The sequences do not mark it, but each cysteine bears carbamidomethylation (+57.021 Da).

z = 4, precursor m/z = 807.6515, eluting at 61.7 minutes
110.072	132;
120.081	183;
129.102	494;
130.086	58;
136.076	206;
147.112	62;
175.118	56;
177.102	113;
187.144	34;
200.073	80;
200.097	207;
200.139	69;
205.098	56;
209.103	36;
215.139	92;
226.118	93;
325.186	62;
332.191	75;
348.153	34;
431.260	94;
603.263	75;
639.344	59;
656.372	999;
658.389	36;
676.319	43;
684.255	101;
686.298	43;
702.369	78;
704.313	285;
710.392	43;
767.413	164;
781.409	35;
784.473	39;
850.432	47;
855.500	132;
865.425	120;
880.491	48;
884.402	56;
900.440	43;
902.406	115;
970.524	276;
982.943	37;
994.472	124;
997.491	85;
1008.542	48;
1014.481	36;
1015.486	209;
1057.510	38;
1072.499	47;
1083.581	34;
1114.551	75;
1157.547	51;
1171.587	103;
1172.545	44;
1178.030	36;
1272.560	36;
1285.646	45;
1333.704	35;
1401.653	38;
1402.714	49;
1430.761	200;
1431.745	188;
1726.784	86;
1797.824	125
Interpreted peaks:
- y(1) +K, 147.11
- y(3) +GQ, 332.19
- y(4) +V, 431.26
- y(6) +PQ, 656.37
- y(7) +K, 784.47
- y(8) +A, 855.50
- y(9) +D, 970.52
- y(12) +SYI, 1333.70
- y(13) +P, 1430.76
- y(19)+++, 676.32
- y(20)++ +S, 1057.51
- b(2) +GF, 205.10
- b(6), 603.26
- b(7) +T, 704.31
- b(9) +PT, 902.41
- b(10) +L, 1015.49
- b(11) +V, 1114.55
- b(17), 1726.78
- b(18) +A, 1797.82
- y(1)-H2O, 129.10
- y(1)-NH3, 130.09
- y(6)-NH3, 639.34
- b(7)-H2O, 686.30
- b(9)-H2O, 884.40
- b(10)-H2O, 997.49
- b(23)-H2O++, 1178.03
- a(2), 177.10
- int TL-CO, 187.14
- int AK, 200.14
- int HA, 209.10
- int TL, 215.14
- int PQ, 226.12
- int PQV, 325.19
- int PSY, 348.15
- imm. H, 110.07
- imm. F, 120.08
- imm. Y, 136.08
First choice: GFGFGHTPTLVSTDGDHAPSYIDAKPQVGQK (high)
Mods: none
Molecular formula: C144H215N39O46
Backbone bonds with an ion: 17 of 30
Protein: Muscle LIM protein Mlp84B isoform X1 (411285, A0A7M7IM42)
Residues: 383-413
Precursor neutral mass: 3226.577 Da
Order not shown by the fragments: G1-F2, G3-H6, P8-T9, T13-H17, S20-I22, P26-Q27, G29-Q30

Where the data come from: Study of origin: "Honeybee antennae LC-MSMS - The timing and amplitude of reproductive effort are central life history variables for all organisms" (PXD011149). The sample was sourced from Apis mellifera. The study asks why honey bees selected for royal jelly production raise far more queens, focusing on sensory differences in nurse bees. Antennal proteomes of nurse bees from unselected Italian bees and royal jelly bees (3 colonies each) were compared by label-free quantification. Digestion of the proteins employed trypsin. Spectra were acquired on Q Exactive.